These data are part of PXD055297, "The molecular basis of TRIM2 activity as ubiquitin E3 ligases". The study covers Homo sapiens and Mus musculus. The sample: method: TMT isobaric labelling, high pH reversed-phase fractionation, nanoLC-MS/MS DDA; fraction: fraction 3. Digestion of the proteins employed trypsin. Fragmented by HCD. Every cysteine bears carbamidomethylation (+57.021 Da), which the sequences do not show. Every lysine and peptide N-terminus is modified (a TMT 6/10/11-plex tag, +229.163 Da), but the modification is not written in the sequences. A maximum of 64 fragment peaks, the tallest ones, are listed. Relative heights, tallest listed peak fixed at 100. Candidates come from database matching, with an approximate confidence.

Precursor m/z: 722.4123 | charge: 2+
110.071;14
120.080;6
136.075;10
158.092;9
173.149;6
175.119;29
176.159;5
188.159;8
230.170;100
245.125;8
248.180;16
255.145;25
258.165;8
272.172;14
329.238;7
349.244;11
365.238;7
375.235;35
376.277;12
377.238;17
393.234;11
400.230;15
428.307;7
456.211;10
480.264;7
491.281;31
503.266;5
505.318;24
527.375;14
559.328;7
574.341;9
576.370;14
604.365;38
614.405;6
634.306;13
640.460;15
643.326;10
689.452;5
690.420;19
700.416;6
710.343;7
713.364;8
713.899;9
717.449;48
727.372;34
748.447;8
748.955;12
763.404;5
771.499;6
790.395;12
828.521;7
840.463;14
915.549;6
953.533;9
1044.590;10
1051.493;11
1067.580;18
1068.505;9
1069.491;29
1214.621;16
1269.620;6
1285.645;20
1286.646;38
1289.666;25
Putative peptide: FNLLPTEQPR [0.99]
Modifications: only the fixed ones | Theoretical neutral mass: 1442.8085 Da | Mass error: +1.1 ppm | Share of listed intensity explained: 50% | Bonds covered: 8 of 9 | Source protein: Adrenocortical dysplasia protein (Acd, Q5EE38) | Position in protein: 121-130 | Observed mass: 1442.810 Da | Order not shown by the fragments: P5-T6
Explained peaks: y(1) at 175.119; y(2) at 272.172; y(3) at 400.230; y(6) at 727.372; y(7) at 840.463; y(8) at 953.533; y(9) at 1067.580; b(1) at 377.238; b(2) at 491.281; b(3) at 604.365; b(4) at 717.449; b(6) at 915.549; b(7) at 1044.590; y(1)-NH3 at 158.092; y(2)-NH3 at 255.145; y(6)-NH3 at 710.343; b(4)-NH3 at 700.416; a(1) at 349.244; a(3) at 576.370; a(4) at 689.452; prec-NH3^2+ at 713.899; int. PTEQ at 456.211; Imm-F at 120.080; intact tag at 230.170